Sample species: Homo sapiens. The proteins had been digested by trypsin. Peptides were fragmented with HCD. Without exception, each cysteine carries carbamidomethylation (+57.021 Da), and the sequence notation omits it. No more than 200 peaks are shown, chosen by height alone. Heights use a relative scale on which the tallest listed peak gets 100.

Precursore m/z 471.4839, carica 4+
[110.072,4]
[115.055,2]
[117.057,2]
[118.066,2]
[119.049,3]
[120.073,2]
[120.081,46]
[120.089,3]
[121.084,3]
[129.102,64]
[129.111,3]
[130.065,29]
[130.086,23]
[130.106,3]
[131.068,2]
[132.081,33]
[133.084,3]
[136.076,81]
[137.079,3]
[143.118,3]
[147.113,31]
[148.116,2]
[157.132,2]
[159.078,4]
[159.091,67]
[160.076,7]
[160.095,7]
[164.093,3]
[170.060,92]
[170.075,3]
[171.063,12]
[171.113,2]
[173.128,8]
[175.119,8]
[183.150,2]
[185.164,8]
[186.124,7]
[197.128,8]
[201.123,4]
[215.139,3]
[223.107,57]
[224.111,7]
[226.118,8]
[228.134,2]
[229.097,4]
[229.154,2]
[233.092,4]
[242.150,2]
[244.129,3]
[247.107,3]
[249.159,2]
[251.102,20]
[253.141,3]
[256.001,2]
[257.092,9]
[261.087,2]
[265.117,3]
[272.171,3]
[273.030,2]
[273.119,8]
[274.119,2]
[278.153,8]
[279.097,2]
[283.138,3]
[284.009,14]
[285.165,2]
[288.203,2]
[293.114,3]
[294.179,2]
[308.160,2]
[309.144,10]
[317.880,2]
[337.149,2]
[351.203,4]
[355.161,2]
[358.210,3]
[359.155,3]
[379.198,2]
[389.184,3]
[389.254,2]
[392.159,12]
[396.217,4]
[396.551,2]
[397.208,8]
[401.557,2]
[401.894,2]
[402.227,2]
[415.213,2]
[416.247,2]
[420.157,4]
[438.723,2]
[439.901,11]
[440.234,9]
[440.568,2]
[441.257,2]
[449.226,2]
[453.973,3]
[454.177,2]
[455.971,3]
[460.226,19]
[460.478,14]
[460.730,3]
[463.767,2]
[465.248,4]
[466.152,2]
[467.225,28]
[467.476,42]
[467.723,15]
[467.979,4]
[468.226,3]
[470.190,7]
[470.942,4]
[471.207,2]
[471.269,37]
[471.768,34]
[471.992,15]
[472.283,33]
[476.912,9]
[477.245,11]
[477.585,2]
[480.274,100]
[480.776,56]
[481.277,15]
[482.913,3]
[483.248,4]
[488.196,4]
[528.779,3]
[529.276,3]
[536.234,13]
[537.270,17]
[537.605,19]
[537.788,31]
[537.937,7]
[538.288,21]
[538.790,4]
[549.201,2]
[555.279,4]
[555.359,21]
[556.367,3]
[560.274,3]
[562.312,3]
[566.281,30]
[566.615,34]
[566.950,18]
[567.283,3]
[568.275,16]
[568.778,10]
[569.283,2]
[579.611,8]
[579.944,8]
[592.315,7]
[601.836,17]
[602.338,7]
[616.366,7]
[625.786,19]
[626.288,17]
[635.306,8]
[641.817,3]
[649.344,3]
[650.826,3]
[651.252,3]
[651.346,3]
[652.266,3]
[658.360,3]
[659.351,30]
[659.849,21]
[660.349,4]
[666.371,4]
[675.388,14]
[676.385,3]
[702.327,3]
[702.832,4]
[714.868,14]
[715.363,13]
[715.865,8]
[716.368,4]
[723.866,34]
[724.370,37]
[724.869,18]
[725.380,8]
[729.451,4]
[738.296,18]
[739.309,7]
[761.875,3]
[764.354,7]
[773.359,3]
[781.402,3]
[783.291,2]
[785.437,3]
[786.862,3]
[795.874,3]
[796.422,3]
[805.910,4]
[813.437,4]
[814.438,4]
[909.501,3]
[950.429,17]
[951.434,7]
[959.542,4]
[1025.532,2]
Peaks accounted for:
120.081 Imm-F
121.084 Imm-F isotope
129.102 y1-18
130.086 y1-17
136.076 Imm-Y
137.079 Imm-Y isotope
147.113 y1
148.116 y1 isotope
159.091 Imm-W
160.095 Imm-W isotope
223.107 int SY-28
224.111 int SY-28 isotope
228.134 int LN
233.092 int SY-18
244.129 int DK
251.102 int SY
265.117 int YE-28
285.165 int QR
293.114 int YE
294.179 y2
351.203 y3
359.155 int DKD
401.557 y10^3+
401.894 y10^3+ isotope
402.227 y10^3+ 2nd isotope
416.247 y7^2+
439.901 y11^3+
440.234 y11^3+ isotope
440.568 y11^3+ 2nd isotope
454.177 b7-17^2+
465.248 y4
467.225 precursor-17^4+
467.476 precursor-17^4+ isotope
467.723 precursor-17^4+ 2nd isotope
467.979 precursor-17^4+ 3rd isotope
480.274 y8^2+
480.776 y8^2+ isotope
481.277 y8^2+ 2nd isotope
482.913 y12^3+
483.248 y12^3+ isotope
488.196 int EDKD
528.779 y9-18^2+
529.276 y9-17^2+
536.234 int YEDK
537.270 y13^3+
537.605 y13^3+ isotope
537.788 y9^2+
537.937 y13^3+ 2nd isotope
538.288 y9^2+ isotope
538.790 y9^2+ 2nd isotope
566.281 y14^3+
566.615 y14^3+ isotope
566.950 y14^3+ 2nd isotope
567.283 y14^3+ 3rd isotope
579.611 b14^3+
579.944 b14^3+ isotope
601.836 y10^2+
602.338 y10^2+ isotope
658.360 y6-17
659.351 y11^2+
659.849 y11^2+ isotope
660.349 y11^2+ 2nd isotope
675.388 y6
714.868 y12-18^2+
715.363 y12-18^2+ isotope
715.865 y12-18^2+ 2nd isotope
716.368 y12-18^2+ 3rd isotope
723.866 y12^2+
724.370 y12^2+ isotope
724.869 y12^2+ 2nd isotope
786.862 b13-17^2+
959.542 y8
Candidates, best first: {"WSYEDKDQRPLNGFK": 0.99}
Mods: none | Formula: C85H123N23O26 | Precursor mass error: +2.9 ppm | Matched intensity: 58% | Protein match: MMS19 nucleotide excision repair protein homolog (MMS19, Q96T76) | Position in protein: 427-441 | Observed mass: 1881.906 Da | Stretches of unproven order: P10-L11